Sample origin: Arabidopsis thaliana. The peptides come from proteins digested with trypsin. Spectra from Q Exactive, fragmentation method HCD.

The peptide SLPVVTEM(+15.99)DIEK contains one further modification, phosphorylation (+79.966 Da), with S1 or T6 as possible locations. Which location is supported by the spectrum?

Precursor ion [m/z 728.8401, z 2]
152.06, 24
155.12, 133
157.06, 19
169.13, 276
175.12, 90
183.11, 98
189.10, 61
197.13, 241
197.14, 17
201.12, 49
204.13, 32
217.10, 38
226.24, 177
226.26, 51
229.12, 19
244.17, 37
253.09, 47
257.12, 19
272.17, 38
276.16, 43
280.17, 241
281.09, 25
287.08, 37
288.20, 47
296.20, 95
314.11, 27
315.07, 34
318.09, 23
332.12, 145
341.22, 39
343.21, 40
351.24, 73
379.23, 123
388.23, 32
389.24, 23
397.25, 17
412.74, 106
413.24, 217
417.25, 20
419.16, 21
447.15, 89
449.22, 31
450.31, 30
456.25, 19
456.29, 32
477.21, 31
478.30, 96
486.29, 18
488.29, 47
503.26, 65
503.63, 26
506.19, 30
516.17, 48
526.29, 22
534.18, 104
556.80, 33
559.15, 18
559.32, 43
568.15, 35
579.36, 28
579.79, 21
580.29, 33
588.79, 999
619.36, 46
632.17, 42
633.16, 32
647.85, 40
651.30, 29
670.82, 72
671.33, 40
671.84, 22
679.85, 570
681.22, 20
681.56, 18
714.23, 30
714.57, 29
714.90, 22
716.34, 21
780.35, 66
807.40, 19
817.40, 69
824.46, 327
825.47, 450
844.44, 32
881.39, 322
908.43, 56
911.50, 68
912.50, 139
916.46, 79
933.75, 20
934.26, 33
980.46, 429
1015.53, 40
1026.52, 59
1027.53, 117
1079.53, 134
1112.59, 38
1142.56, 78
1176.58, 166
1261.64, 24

Result: site S1, S(+79.97)LPVVTEM(+15.99)DIEK. Ion evidence (y10²⁺ at 588.79, y7 at 881.39 and y8 at 980.46) fits S1, not T6.

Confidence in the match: 99%
Peak identities: 276.16 y2, 389.24 y3, 651.30 y5, 780.35 y6, 881.39 y7, 980.46 y8, 1079.53 y9, 1176.58 y10, 588.79 y10²⁺, 281.09 b2, 477.21 b4, 716.34 y6-CH4SO, 817.40 y7-CH4SO, 916.46 y8-CH4SO, 1015.53 y9-CH4SO, 1112.59 y10-CH4SO, 556.80 y10-CH4SO²⁺, 579.79 y10-H2O²⁺, 183.11 b2-H3PO4, 280.17 b3-H3PO4, 379.23 b4-H3PO4, 478.30 b5-H3PO4, 253.09 a2, 449.22 a4, 679.85 prec-H3PO4²⁺, 169.13 internal-PV-CO, 197.13 internal-PV, 201.12 internal-VT, 229.12 internal-DI, 296.20 internal-PVV, 397.25 internal-PVVT, 526.29 internal-PVVTE